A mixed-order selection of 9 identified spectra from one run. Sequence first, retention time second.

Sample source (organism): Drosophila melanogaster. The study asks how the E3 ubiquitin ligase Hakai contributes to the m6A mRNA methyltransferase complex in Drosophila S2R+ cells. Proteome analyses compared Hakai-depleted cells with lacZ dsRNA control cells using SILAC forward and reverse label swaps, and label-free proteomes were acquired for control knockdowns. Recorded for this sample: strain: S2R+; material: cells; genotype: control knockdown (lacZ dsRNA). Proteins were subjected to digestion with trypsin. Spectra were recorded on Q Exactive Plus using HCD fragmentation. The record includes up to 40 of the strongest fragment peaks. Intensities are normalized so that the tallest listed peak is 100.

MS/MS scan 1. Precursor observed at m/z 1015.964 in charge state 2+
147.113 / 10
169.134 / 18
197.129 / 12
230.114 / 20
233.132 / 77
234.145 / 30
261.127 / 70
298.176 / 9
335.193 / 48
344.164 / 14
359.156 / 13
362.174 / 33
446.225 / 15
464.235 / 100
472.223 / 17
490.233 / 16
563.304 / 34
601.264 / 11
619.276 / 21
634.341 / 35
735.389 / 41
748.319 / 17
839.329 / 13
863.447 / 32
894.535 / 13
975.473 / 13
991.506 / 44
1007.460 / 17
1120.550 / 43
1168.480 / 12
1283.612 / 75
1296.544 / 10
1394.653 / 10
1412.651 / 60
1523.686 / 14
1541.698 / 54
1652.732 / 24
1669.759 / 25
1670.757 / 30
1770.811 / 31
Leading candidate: M[Oxidation]LTQEEYEQQTAVETSK
Confidence: almost certain
Fragment ions: 464.235 (y4), 233.132 (a2), 1283.612 (y11), 261.127 (b2), 1412.651 (y12), 1541.698 (y13), 335.193 (y3), 991.506 (y9), 1120.550 (y10), 735.389 (y7), 634.341 (y6), 563.304 (y5), 362.174 (b3), 863.447 (y8), 1770.811 (y15), 234.145 (y2), 1670.757 (y14 13C), 1669.759 (y14), 1652.732 (y14-NH3), 619.276 (b5), 230.114 (internal TQ), 748.319 (b6), 1007.460 (precursor-NH3^2), 472.223 (b4-H2O), 490.233 (b4), 446.225 (y4-H2O), 344.164 (b3-H2O), 1523.686 (y13-H2O), 359.156 (internal TQE), 197.129 (b2-CH4SO), 1168.480 (b9), 601.264 (b5-H2O), 1296.544 (b10), 147.113 (y1), 1394.653 (y12-H2O), 298.176 (b3-CH4SO)
RT: 81.5 min

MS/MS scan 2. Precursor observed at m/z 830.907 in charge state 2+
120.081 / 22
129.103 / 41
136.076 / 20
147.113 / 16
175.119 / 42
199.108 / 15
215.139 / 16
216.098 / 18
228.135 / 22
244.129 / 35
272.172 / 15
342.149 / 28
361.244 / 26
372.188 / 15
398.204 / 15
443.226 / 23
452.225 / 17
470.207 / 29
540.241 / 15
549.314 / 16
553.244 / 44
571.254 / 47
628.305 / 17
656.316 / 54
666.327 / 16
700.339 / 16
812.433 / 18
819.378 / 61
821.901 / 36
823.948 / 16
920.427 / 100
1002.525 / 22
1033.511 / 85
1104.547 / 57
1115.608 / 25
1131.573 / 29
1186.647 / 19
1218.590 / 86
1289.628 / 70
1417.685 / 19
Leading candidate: SGVQANALTYGFYNR
Confidence: almost certain
Fragment ions: 920.427 (y7), 1218.590 (y10), 1033.511 (y8), 1289.628 (y11), 819.378 (y6), 1104.547 (y9), 656.316 (y5), 175.119 (y1), 821.901 (precursor-H2O^2), 244.129 (b3), 443.226 (b5), 120.081 (F immonium), 228.135 (internal VQ), 136.076 (Y immonium), 1417.685 (y12), 628.305 (b7), 452.225 (y3), 215.139 (internal LT), 700.339 (y12-H2O^2), 540.241 (b6-NH3), 372.188 (b4)
RT: 137.6 min

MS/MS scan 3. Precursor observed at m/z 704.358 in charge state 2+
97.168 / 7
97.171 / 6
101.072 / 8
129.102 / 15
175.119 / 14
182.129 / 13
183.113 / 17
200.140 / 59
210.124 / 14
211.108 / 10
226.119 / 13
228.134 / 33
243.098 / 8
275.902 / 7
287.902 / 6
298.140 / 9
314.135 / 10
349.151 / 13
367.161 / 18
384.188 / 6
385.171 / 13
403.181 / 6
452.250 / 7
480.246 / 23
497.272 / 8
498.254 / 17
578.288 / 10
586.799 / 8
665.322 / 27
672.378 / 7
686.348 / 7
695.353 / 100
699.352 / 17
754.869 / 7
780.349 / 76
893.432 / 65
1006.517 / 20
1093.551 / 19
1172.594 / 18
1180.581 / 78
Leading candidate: QVSSLIDSTQSSR
Confidence: almost certain
Fragment ions: 695.353 (precursor-H2O^2), 1180.581 (y11), 780.349 (y7), 893.432 (y8), 200.140 (a2), 228.134 (b2), 665.322 (y6), 1006.517 (y9), 1093.551 (y10), 498.254 (b5-NH3), 210.124 (b2-H2O), 175.119 (y1), 385.171 (b4-NH3), 578.288 (y5), 211.108 (b2-NH3), 298.140 (b3-NH3), 101.072 (a1), 497.272 (b5-H2O), 384.188 (b4-H2O)
RT: 79.7 min

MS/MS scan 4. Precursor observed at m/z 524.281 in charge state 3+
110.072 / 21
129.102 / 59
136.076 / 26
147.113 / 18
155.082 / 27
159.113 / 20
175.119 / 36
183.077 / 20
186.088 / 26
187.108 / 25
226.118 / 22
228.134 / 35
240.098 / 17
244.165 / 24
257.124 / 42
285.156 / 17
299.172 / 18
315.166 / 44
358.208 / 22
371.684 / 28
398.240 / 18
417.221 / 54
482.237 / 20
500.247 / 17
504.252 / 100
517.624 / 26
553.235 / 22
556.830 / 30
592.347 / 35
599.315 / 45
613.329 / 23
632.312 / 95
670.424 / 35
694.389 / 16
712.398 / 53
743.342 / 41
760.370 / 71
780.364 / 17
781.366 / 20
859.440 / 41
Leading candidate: VSGAVGGAIVQQSGANR
Confidence: almost certain
Fragment ions: 504.252 (y5), 632.312 (y6), 760.370 (y7), 417.221 (y4), 712.398 (b9), 599.315 (b8), 315.166 (b4), 257.124 (internal QQ), 859.440 (y8), 743.342 (y7-NH3), 175.119 (y1), 228.134 (internal VQ), 371.684 (y7-H2O^2), 186.088 (internal AN), 187.108 (b2), 226.118 (b3-H2O), 159.113 (a2), 299.172 (internal GGAI), 285.156 (internal GAVG), 694.389 (b9-H2O)
RT: 78.3 min

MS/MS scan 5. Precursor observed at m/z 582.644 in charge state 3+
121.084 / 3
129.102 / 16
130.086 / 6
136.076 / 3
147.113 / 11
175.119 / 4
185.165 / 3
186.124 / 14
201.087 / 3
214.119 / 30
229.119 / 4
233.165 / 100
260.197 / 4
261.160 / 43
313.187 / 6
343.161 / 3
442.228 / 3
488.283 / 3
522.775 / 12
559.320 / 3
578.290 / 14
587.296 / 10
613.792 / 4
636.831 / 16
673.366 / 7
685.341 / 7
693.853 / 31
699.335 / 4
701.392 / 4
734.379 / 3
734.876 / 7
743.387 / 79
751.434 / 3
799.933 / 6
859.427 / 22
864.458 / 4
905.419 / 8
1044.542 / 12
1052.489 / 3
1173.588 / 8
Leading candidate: FIVNVEGKGENANNIK
Confidence: almost certain
Fragment ions: 233.165 (a2), 743.387 (y14^2), 261.160 (b2), 693.853 (y13^2), 214.119 (internal VN), 859.427 (y8), 129.102 (y1-H2O), 636.831 (y12^2), 578.290 (y11-H2O^2), 186.124 (internal GK), 1044.542 (y10), 522.775 (y10^2), 147.113 (y1), 587.296 (y11^2), 1173.588 (y11), 685.341 (y13-NH3^2), 673.366 (y6), 313.187 (internal VNV), 130.086 (y1-NH3), 799.933 (y15^2), 260.197 (y2), 229.119 (internal VE), 488.283 (y4), 559.320 (y5), 442.228 (internal VNVE), 343.161 (internal NVE), 734.379 (y14-H2O^2)
RT: 98.4 min

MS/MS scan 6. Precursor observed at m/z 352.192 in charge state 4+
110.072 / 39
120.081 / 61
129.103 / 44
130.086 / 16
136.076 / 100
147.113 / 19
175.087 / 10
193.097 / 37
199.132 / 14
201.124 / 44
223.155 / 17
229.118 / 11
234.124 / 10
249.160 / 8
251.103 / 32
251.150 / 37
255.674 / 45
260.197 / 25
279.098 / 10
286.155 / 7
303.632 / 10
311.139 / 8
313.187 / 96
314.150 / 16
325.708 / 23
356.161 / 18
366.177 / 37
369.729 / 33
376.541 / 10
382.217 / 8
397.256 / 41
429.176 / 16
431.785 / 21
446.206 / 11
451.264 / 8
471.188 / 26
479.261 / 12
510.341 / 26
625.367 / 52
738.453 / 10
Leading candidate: NFKDYIDLHIK
Confidence: almost certain
Fragment ions: 136.076 (Y immonium), 313.187 (y5^2), 120.081 (F immonium), 625.367 (y5), 255.674 (y4^2), 129.103 (y1-H2O), 201.124 (internal ID-CO), 397.256 (y3), 110.072 (H immonium), 366.177 (internal DLH), 251.150 (internal LH), 369.729 (y6^2), 251.103 (internal DY-CO), 510.341 (y4), 260.197 (y2), 147.113 (y1), 223.155 (internal LH-CO), 130.086 (y1-NH3), 199.132 (y3^2), 479.261 (internal IDLH), 229.118 (internal ID), 279.098 (internal DY), 234.124 (a2), 738.453 (y6), 382.217 (y9^3), 451.264 (y7^2)
RT: 131.3 min

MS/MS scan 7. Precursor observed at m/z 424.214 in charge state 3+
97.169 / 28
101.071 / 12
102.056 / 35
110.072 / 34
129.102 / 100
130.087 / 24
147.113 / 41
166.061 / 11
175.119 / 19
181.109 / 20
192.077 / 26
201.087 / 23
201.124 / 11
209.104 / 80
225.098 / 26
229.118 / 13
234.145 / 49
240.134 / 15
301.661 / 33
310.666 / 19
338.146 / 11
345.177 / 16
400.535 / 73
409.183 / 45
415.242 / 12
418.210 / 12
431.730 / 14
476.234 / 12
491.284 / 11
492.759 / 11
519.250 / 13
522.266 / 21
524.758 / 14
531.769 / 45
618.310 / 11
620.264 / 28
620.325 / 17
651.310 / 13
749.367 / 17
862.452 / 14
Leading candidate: AHAEIEEKESK
Confidence: almost certain
Fragment ions: 129.102 (y1-H2O), 209.104 (b2), 400.535 (y10^3), 234.145 (y2), 409.183 (b4), 531.769 (y9^2), 147.113 (y1), 102.056 (E immonium), 110.072 (H immonium), 301.661 (y5-H2O^2), 130.087 (y1-NH3), 201.087 (internal AE), 522.266 (b5), 181.109 (a2), 310.666 (y5^2), 749.367 (y6), 620.325 (y5), 345.177 (y3-H2O), 431.730 (y7^2), 862.452 (y7), 519.250 (b9^2), 651.310 (b6), 418.210 (precursor-H2O^3), 491.284 (y4), 338.146 (internal HAE)
RT: 13.4 min

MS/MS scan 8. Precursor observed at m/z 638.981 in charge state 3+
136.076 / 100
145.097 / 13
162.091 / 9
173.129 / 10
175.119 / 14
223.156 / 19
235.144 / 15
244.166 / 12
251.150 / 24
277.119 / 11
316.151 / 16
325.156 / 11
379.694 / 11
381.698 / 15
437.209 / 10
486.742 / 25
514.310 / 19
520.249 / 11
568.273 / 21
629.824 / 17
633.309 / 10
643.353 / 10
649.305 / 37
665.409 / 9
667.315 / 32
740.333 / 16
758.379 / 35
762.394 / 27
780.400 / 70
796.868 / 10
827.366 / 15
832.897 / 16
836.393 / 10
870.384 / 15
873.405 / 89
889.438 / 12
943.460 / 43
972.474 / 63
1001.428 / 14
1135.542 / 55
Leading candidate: HLNNSTIYVDDENRPK
Confidence: almost certain
Fragment ions: 136.076 (Y immonium), 873.405 (y7), 780.400 (b7), 972.474 (y8), 1135.542 (y9), 943.460 (b8), 649.305 (b6-H2O), 758.379 (y6), 667.315 (b6), 762.394 (b7-H2O), 486.742 (y8^2), 251.150 (b2), 568.273 (y9^2), 223.156 (a2), 514.310 (y4), 832.897 (y14^2), 381.698 (b7-H2O^2), 889.438 (y15^2), 244.166 (y2), 325.156 (b6-H2O^2), 379.694 (y6^2), 643.353 (y5), 836.393 (b14^2), 437.209 (y7^2), 633.309 (precursor-NH3^3)
RT: 62.3 min

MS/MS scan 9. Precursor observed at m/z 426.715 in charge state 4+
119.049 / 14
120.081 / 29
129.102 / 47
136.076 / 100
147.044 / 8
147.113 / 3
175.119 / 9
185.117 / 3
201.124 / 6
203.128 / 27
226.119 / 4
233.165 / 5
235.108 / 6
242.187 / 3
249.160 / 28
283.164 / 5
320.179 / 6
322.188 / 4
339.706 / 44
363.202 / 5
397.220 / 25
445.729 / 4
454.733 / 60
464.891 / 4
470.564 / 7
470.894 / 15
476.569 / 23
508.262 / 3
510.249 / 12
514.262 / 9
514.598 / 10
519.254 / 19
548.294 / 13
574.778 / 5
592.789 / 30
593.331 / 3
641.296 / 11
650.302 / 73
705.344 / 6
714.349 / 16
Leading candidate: YIKDFEDDLSRFR
Confidence: almost certain
Fragment ions: 136.076 (Y immonium), 650.302 (y10^2), 454.733 (y7^2), 339.706 (y5^2), 592.789 (y9^2), 120.081 (F immonium), 249.160 (a2), 203.128 (b3^2), 397.220 (y6^2), 476.569 (y11^3), 519.254 (y8^2), 714.349 (y11^2), 548.294 (y4-NH3), 510.249 (y8-H2O^2), 641.296 (y10-H2O^2), 514.598 (y12^3 13C), 175.119 (y1), 514.262 (y12^3), 705.344 (y11-H2O^2), 201.124 (internal LS), 283.164 (y4^2), 322.188 (y2), 445.729 (y7-H2O^2), 242.187 (internal IK)
RT: 139.7 min